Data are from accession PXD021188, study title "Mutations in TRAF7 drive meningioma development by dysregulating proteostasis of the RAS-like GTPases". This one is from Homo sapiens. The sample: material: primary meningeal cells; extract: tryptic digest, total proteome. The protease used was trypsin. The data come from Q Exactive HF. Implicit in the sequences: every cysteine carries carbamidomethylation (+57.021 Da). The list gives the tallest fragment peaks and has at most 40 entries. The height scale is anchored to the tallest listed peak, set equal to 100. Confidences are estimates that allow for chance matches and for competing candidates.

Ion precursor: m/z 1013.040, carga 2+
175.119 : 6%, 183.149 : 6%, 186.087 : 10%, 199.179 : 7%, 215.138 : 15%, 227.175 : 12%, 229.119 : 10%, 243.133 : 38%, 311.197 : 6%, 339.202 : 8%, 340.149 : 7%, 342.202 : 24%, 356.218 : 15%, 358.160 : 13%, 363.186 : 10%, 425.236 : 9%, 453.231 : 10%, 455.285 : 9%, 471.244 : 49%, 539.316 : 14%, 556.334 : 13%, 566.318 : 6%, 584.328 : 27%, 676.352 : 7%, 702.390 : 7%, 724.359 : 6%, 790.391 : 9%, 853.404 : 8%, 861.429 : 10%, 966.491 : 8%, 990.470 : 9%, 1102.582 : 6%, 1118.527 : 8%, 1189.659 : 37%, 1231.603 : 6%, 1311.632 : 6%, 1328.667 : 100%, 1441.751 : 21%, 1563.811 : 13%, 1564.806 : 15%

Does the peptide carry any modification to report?
The answer is no.

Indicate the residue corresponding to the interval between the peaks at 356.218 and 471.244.
Delta = 115.026; match: aspartate (D) (residue mass 115.027).

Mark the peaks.
363.186 is y_3 | 676.352 is y_6 | 790.391 is y_7 | 861.429 is y_8 | 990.470 is y_9 | 1118.527 is y_10 | 1231.603 is y_11 | 1328.667 is y_12 | 1441.751 is y_13 | 243.133 is b_2 | 356.218 is b_3 | 471.244 is b_4 | 584.328 is b_5 | 1311.632 is y_12-NH3 | 453.231 is b_4-H2O | 566.318 is b_5-H2O | 215.138 is a_2 | 556.334 is a_5 | 186.087 is internal AN | 199.179 is internal IL-CO | 227.175 is internal IL | 229.119 is internal LD | 339.202 is internal PLQ | 340.149 is internal ELD-H2O | 342.202 is internal LDI | 358.160 is internal ELD | 455.285 is internal LDIL

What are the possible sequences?
* LELDILPLQEANAELSEK (confidence 99%)